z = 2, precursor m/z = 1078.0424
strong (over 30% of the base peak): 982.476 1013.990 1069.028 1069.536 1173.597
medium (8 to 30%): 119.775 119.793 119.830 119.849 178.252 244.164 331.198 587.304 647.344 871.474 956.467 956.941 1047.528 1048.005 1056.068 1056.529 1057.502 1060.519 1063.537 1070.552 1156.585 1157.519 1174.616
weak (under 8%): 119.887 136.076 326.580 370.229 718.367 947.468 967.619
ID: GRREEIFGLDTYAAGSTSPK
Estimated confidence: fairly confident
Modifications: none | Formula: C93H147N27O32 | Error: -0.1 ppm | Intensity explained: 52% | Backbone bonds with an ion: 6 of 19 | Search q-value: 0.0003 | Observed mass: 2154.070 Da | Residues the ladder does not order: G1-R3, E4-D10, T11-Y12, A14-T17, P19-K20
Assigned peaks: 136.076 Y immonium | 244.164 y2 | 331.198 y3 | 370.229 b3 | 587.304 b10++ | 647.344 y7 | 718.367 y8 | 947.468 b18-H2O++ | 956.467 b18++ | 982.476 y10 | 1069.028 prec-H2O++ | 1069.536 prec-NH3++ | 1156.585 b10-NH3 | 1173.597 b10

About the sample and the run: Yeast (Saccharomyces cerevisiae) strains expressing HA-tagged Tom40 or a Tom40-18 variant were compared with a pdr5-deletion strain carrying the empty p426-ADH vector, four replicates each. The design likely probes proteins associated with the mitochondrial outer membrane translocase Tom40. Recorded for this sample: organism: Saccharomyces cerevisiae. Digestion: trypsin. How were the ions fragmented? By HCD.